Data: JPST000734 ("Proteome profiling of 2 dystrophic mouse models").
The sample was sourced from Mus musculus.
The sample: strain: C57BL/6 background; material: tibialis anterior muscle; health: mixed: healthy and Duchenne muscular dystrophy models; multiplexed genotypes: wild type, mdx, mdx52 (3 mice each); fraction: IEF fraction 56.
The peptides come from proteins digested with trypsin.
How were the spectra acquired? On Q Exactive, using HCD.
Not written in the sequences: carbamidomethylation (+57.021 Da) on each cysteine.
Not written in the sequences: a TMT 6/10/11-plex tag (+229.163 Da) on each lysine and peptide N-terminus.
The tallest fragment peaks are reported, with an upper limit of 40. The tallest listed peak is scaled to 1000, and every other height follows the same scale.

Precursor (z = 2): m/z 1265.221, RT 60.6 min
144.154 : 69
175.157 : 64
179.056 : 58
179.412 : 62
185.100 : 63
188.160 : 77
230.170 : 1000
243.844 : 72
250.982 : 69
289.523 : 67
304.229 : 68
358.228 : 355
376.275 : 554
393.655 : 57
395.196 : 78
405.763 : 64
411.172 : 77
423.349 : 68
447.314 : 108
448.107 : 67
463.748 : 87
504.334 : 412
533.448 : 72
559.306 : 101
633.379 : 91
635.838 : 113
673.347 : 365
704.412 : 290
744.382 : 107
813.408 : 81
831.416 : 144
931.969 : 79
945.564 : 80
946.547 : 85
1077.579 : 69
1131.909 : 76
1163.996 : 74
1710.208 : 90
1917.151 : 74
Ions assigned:
  376.28 y1 +K
  447.31 y2 +A
  504.33 y3 +G
  633.38 y4 +E
  704.41 y5 +A
  945.56 y7 +LQ
  358.23 b1 +Q
  559.31 b3 +SN
  673.35 b4 +N
  744.38 b5 +A
  831.42 b6 +S
  813.41 b6-H2O
  230.17 whole tag
Shortlist:
1) QSNNASLETLLALLQAEGAK (99%)
PTMs: only the fixed ones
Monoisotopic mass: 2528.4216 Da
Intensity explained: 66%
Cleavages seen: 11 of 19
Source protein: Vacuolar protein sorting-associated protein 37B (Vps37b, Q8R0J7)
Organism: Mus musculus